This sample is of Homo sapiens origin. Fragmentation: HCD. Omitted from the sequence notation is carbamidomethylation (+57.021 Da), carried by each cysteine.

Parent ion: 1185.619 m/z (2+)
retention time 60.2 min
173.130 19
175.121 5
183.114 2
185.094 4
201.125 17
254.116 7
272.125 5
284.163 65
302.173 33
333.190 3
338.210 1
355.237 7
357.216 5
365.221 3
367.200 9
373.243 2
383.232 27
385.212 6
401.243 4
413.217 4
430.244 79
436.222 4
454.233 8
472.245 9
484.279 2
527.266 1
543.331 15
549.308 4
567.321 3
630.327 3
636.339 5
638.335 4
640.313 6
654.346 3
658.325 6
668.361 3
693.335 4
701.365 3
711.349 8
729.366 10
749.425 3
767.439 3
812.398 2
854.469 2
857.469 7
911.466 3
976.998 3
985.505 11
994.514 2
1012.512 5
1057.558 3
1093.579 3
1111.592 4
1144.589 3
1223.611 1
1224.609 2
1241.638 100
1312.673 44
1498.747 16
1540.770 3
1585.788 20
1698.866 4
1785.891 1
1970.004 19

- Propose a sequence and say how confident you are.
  {"SLTVPSSLSWAPSAEQWLPGTR": "confident, 99%"}

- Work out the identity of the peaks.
  1241.638 → y11
430.244 → y4
284.163 → b3-H2O
1312.673 → y12
302.173 → b3
383.232 → b4-H2O
1585.788 → y14
173.130 → a2
1970.004 → y18
201.125 → b2
1498.747 → y13
543.331 → y5
985.505 → y18^2+
472.245 → internal PSSLS
857.469 → y7
254.116 → internal PSS-H2O
385.212 → internal TVPS
658.325 → internal PSSLSW
175.121 → y1
272.125 → internal PSS
401.243 → b4
1111.592 → b11-H2O
185.094 → internal PS
413.217 → y4-NH3
1698.866 → y15
976.998 → y18-NH3^2+
333.190 → y3
1057.558 → y9
654.346 → b7-H2O
1144.589 → y10
567.321 → b6-H2O
767.439 → b8-H2O
854.469 → b9-H2O
1224.609 → y11-NH3
183.114 → b2-H2O
1785.891 → y16

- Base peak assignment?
  At m/z 1241.638 the ion is y11, which denotes the last 11 residues (PSAEQWLPGTR), charge 1+.

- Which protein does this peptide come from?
  Tectonin beta-propeller repeat-containing protein 2 (TECPR2, O15040), residues 647 to 668.

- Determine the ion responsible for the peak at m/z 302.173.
  The ion observed at m/z 302.173 is b3. It represents the first 3 residues (SLT), charge 1+.